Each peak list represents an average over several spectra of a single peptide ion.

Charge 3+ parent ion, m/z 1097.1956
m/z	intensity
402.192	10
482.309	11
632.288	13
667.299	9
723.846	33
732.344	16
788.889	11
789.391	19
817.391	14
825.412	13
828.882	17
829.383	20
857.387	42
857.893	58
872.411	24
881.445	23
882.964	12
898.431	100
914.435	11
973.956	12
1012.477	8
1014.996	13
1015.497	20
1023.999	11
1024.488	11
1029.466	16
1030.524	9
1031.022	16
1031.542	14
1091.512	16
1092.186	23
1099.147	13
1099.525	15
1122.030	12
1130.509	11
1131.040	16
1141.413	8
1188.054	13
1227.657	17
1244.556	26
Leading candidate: NPAYPDTLYIDSLIGPDTVNTMPDQALHAF
Confidence: toss-up
Peak identities: y8 898.43; y16^2+ 13C 857.89; y16^2+ 857.39; y11 1244.56; b8 872.41; y15^2+ 13C 829.38; y15^2+ 828.88; precursor-NH3^3+ 1091.51; y9 1029.47; y10 1130.51

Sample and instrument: The sample was prepared from Zea mays. Frag. method: CID.